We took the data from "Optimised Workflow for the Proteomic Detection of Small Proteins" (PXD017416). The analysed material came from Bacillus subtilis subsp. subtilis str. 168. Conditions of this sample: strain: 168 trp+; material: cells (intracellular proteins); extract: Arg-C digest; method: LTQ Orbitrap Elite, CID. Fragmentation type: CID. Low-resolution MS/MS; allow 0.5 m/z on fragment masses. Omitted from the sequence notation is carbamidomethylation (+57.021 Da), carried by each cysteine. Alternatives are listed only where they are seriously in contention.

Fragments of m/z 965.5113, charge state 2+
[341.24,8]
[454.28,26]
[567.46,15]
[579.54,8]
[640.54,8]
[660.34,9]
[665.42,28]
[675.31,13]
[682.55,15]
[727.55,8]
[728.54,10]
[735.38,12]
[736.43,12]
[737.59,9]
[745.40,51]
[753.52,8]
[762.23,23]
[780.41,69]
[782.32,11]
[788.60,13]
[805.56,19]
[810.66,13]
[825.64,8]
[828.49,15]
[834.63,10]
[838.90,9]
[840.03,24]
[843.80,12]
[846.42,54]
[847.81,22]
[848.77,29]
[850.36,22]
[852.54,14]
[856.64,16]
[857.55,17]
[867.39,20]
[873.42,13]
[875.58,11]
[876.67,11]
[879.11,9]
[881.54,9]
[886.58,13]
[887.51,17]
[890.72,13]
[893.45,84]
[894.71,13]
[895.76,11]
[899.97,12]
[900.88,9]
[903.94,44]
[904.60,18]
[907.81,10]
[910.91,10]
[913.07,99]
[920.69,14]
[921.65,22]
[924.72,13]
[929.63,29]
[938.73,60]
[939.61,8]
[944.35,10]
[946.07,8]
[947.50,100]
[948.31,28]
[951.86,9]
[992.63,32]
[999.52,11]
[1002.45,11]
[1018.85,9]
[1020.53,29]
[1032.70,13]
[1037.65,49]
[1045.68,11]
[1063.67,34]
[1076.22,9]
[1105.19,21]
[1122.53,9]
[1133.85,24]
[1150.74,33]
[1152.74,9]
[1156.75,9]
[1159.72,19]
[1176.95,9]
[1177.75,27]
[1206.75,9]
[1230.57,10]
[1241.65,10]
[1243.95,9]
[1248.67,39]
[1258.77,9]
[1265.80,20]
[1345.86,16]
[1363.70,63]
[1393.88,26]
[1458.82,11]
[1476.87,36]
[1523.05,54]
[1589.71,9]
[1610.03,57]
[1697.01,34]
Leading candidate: LLNIIDANAVLDKESSQS
Match confidence: 99%
Alternatives: none close
Modified residues: none; Chemical formula: C82H140N22O31; Theoretical neutral mass: 1929.0055 Da; Precursor error: +1.3 ppm; Matched intensity: 48%; Cleavages seen: 16 of 17; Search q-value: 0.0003; Source protein: Chemotaxis protein CheW (cheW, P39802); Position in protein: 133-150; Cleavage: one end was not made by the enzyme; Order not shown by the fragments: none
Fragment assignments:
665.42: y6
780.41: y7
893.45: y8
992.63: y9
1063.67: y10
1177.75: y11
1248.67: y12
1363.70: y13
1476.87: y14
852.54: y16(2+)
341.24: b3
454.28: b4
567.46: b5
682.55: b6
753.52: b7
938.73: b9
1037.65: b10
1150.74: b11
1265.80: b12
1393.88: b13
1523.05: b14
1610.03: b15
1697.01: b16
913.07: b17(2+)
1458.82: y14-H2O
736.43: b7-NH3
920.69: b9-H2O
921.65: b9-NH3
1133.85: b11-NH3
939.61: b9 13C